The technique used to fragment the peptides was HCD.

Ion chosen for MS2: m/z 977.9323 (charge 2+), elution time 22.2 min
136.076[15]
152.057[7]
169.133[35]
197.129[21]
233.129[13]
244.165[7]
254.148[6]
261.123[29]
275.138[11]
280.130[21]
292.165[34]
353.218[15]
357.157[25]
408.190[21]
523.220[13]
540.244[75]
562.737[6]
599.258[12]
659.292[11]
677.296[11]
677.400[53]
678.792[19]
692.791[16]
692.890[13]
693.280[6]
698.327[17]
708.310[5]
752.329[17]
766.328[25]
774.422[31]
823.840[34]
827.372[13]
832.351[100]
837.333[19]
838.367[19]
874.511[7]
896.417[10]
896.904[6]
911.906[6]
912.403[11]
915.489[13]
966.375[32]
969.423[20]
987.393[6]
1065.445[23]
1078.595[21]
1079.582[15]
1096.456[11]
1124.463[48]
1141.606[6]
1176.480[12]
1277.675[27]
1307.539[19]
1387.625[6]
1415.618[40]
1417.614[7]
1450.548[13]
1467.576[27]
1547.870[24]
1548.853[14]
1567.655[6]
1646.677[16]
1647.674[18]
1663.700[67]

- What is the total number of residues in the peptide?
  15 residues.

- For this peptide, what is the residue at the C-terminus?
  Residue: asparagine (N).

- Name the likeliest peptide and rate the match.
  #1 YKPVC[+57.0215]NQVEC[+57.0215]HPYFN - 0.99

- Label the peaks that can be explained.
  280.130 is y2 +FN, 540.244 is y4 +PY, 677.296 is y5 +H, 837.333 is y6 +C[+57.0215], 966.375 is y7 +E, 1065.445 is y8 +V, 1307.539 is y10 +NQ, 1467.576 is y11 +C[+57.0215], 1663.700 is y13 +PV, 832.351 is y13²⁺, 292.165 is b2 +YK, 1415.618 is b11, 708.310 is b11²⁺, 838.367 is b13²⁺ +PY, 911.906 is b14²⁺ +F, 523.220 is y4-NH3, 1176.480 is y9-NH3, 1450.548 is y11-NH3, 1646.677 is y13-NH3, 823.840 is y13-NH3²⁺, 275.138 is b2-NH3, 1387.625 is a11, 969.423 is parent-NH3²⁺, 169.133 is int PV-CO, 197.129 is int PV, 233.129 is int PY-CO, 261.123 is int PY, 357.157 is int PVC[+57.0215], 408.190 is int PYF, 599.258 is int PVC[+57.0215]NQ, 698.327 is int PVC[+57.0215]NQV, 136.076 is immonium Y, 912.403 is b14²⁺+i, 1647.674 is y13-NH3+i